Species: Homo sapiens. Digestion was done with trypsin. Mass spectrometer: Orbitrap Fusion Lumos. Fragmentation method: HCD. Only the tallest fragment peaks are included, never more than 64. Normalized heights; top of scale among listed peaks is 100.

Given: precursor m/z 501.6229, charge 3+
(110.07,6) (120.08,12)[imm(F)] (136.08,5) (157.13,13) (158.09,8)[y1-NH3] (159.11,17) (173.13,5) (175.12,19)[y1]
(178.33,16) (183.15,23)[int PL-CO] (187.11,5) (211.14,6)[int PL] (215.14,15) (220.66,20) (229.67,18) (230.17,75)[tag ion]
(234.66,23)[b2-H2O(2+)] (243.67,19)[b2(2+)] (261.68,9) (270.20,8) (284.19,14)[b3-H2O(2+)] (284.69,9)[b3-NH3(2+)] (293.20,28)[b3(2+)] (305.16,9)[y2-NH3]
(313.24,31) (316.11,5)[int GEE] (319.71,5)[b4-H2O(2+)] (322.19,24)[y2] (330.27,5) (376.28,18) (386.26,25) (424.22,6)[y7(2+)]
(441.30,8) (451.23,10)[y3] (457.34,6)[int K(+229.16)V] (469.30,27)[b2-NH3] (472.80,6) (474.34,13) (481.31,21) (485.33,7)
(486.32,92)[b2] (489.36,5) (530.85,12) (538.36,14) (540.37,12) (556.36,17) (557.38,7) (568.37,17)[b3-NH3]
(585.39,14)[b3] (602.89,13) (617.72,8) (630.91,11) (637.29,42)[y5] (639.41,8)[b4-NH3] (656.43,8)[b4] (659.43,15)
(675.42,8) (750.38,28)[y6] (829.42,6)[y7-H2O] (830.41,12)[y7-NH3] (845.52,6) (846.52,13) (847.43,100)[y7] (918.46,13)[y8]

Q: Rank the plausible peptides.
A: QK(+229.16)VAPLGEEFR - confident, 99%

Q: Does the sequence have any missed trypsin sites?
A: The peptide has 1, after K2.

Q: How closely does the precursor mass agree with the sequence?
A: The m/z should be 501.6225 in theory, so the error is +0.9 ppm.